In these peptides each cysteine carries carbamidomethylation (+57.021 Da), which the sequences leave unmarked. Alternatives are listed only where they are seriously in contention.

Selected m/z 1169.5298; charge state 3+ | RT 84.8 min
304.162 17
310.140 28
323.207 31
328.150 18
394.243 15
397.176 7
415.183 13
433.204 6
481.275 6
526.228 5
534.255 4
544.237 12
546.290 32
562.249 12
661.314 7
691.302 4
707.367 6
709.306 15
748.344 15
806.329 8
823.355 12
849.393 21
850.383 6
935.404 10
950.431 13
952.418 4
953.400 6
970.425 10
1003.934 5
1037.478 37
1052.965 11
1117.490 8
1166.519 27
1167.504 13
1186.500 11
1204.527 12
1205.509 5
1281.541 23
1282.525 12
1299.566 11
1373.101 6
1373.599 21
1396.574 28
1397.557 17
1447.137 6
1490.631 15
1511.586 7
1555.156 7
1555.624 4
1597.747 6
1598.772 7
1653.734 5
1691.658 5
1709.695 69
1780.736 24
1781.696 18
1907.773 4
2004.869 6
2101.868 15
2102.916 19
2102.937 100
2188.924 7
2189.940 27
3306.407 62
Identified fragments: 304.162 -> y2, 433.204 -> y3, 546.290 -> y4, 661.314 -> y5, 748.344 -> y6, 849.393 -> y7, 950.431 -> y8, 1037.478 -> y9, 1166.519 -> y10, 1281.541 -> y11, 1396.574 -> y12, 1511.586 -> y13, 1709.695 -> y15, 1780.736 -> y16, 2102.937 -> y19, 2189.940 -> y20, 1299.566 -> y23 2+, 1373.101 -> y24 2+, 3306.407 -> y29, 1653.734 -> y29 2+, 1598.772 -> b14, 1691.658 -> y15-H2O, 310.140 -> internal PTE-H2O, 323.207 -> internal PPK, 328.150 -> internal PTE, 394.243 -> internal PPKA, 415.183 -> internal PTES, 562.249 -> internal PTESF
Best match: TVPTESFFNFFSPPKAPTDDDESTTSDIEER (99%)
Theoretical neutral mass: 3505.5685 Da; Bond coverage: 20 of 30; Protein: Nucleosome assembly protein (SMACR_04506, A0A8S9A309); Location: 395-425; Taxon: Sordaria macrospora; Stretches of unproven order: T1-V2, P3-F7, N9-F11, P17-T18, E30-R31

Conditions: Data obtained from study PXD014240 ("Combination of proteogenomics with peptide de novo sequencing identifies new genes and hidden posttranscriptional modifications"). The sample material stems from Sordaria macrospora. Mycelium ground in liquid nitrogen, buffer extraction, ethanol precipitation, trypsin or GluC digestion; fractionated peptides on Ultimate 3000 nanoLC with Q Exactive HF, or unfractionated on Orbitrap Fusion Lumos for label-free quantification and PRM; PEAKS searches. Enzyme: trypsin.